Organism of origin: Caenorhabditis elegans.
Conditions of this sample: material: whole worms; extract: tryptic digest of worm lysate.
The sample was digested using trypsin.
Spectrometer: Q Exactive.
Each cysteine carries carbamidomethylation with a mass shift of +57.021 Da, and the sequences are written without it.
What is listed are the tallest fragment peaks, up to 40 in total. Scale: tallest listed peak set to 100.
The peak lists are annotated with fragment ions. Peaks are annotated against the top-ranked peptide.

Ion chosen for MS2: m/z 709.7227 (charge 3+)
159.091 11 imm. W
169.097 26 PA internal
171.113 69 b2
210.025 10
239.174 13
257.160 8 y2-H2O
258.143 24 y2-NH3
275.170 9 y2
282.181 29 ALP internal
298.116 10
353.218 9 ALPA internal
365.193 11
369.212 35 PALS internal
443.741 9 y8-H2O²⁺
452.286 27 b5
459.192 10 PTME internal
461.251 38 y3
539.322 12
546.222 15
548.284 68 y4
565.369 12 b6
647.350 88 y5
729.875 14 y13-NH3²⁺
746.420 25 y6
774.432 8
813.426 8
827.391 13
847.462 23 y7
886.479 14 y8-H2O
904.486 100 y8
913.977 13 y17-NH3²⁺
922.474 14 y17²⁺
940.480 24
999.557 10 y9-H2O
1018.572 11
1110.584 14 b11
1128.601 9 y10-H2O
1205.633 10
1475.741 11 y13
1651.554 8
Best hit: VALPALSPTMELGTVVSWQK
Reliability: confident
Modified residues: none
Elemental formula: C97H159N23O28S
Precursor mass error: +0.8 ppm
Matched intensity: 82%
Species: Caenorhabditis elegans
Observed mass: 2126.146 Da
Stretches of unproven order: V1-A2, P4-A5, P8-E11, Q19-K20